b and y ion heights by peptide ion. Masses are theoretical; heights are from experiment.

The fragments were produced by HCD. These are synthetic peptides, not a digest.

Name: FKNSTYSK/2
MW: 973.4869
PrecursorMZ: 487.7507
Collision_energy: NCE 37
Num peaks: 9
147.113 33 y1
234.145 41 y2
276.171 16 b2
397.208 48 y3
414.217 22 y7^2
498.256 22 y4
585.288 28 y5
699.331 100 y6
827.426 19 y7

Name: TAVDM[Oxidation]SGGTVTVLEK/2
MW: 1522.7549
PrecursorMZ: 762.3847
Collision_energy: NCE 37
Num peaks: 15
147.113 20 y1
173.092 100 b2
272.160 8 b3
276.155 22 y2
387.187 11 b4
389.239 40 y3
488.308 22 y4
589.356 35 y5
688.424 11 y6
789.472 7 y7
846.493 10 y8
903.515 24 y9
990.547 29 y10
1137.582 5 y11
1252.609 6 y12

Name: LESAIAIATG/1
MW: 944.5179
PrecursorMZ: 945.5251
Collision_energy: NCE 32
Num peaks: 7
177.087 10 y2
243.134 51 b2
330.166 36 b3
401.203 99 b4
514.287 45 b5
585.324 100 b6
698.408 16 b7

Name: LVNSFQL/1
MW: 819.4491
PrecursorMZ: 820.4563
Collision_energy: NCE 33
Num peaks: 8
213.160 100 b2
260.160 63 y2
327.203 69 b3
407.229 20 y3
414.235 54 b4
561.303 21 b5
608.304 7 y5
689.362 6 b6

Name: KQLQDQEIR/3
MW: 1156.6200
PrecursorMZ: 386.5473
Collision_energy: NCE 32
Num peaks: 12
175.119 100 y1
249.655 3 b4^2
257.161 18 b2
288.203 100 y2
307.169 2 b5^2
370.245 39 b3
417.246 60 y3
498.303 5 b4
545.304 25 y4
613.330 12 b5
660.331 22 y5
741.389 1 b6

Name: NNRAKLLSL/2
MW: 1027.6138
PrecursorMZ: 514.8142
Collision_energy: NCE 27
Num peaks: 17
132.102 16 y1
219.134 100 y2
229.093 4 b2
292.667 3 b5^2
332.218 14 y3
349.209 31 b6^2
385.194 6 b3
405.751 94 b7^2
445.302 3 y4
449.267 52 b8^2
456.231 9 b4
457.793 2 y8^2
584.326 45 b5
644.434 4 y6
697.410 60 b6
800.535 3 y7
810.494 74 b7

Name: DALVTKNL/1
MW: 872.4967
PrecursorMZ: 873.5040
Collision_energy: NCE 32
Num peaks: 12
187.071 18 b2
246.145 9 y2
300.155 100 b3
374.240 32 y3
399.224 30 b4
475.287 33 y4
500.271 21 b5
574.356 8 y5
628.366 4 b6
687.440 4 y6
742.409 17 b7
758.477 2 y7

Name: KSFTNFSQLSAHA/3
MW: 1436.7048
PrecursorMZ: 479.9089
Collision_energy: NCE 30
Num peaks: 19
193.095 2 y4^2
216.134 7 b2
227.114 74 y2
249.637 7 y5^2
298.151 24 y3
313.666 2 y6^2
363.203 8 b3
385.183 84 y4
406.701 11 b7^2
464.250 10 b4
470.730 12 b8^2
498.267 100 y5
578.293 71 b5
626.326 40 y6
713.358 38 y7
725.362 43 b6
812.394 15 b7
860.426 4 y8
940.452 17 b8

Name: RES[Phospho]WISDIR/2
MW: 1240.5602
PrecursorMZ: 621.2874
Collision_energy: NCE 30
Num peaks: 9
175.119 9 y1
286.151 7 b2
288.203 100 y2
453.149 2 b3
490.262 4 y4
752.313 3 b5
789.425 10 y6
954.372 35 b7
1067.456 2 b8

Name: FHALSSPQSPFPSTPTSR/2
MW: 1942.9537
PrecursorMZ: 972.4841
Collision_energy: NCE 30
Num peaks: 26
175.119 6 y1
285.135 100 b2
356.172 91 b3
460.251 28 y4
469.256 35 b4
478.235 1 b9^2
556.288 20 b5
561.299 6 y5
643.320 27 b6
648.331 4 y6
651.328 5 y12^2
745.384 41 y7
830.420 1 y16^2
868.431 8 b8
892.452 1 y8
898.950 18 y17^2
955.463 29 b9
989.505 42 y9
1076.537 19 y10
1199.584 13 b11
1204.596 6 y11
1301.648 85 y12
1388.680 30 y13
1475.713 41 y14
1588.797 20 y15
1659.834 28 y16